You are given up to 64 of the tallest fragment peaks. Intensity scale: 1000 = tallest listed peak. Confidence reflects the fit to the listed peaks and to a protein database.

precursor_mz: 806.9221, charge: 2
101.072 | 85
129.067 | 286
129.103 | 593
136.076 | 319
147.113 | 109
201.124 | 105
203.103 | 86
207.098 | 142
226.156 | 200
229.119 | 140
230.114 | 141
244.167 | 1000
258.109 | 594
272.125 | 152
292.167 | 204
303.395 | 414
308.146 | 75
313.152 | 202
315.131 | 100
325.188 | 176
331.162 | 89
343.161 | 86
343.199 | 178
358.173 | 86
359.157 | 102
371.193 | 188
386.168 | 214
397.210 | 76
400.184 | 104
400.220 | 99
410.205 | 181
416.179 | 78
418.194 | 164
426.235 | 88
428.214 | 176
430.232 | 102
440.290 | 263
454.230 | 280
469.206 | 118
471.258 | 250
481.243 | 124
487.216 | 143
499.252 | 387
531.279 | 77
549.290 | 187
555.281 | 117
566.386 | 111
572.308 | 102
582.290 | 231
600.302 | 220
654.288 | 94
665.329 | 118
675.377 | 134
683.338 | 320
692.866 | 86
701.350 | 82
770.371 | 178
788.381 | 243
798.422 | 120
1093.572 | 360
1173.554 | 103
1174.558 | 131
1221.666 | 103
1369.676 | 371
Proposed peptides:
1. DLYKGDDHTKPVPK, 90%
PTMs: none
Elemental formula: C72H113N19O23
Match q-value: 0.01
From protein: Citrate transport protein (sea, Q7KSQ0)
Protein positions: 215-228
Observed mass: 1611.830 Da
Order taken from the database: D1-L2, G5-K10, P11-V12
Fragment matches: [(147.113, "y1"), (244.167, "y2"), (440.290, "y4"), (1093.572, "y10"), (1221.666, "y11"), (692.866, "y12(2+)"), (229.119, "b2"), (1173.554, "b10"), (1369.676, "b12"), (129.103, "y1-H2O"), (226.156, "y2-H2O"), (201.124, "a2"), (416.179, "internal KGDD"), (136.076, "imm(Y)"), (1174.558, "b10 M+1")]

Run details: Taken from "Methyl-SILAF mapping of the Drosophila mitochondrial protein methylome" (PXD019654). The material is from Drosophila melanogaster. The protein sample was treated with trypsin for digestion. Ions fragmented via HCD.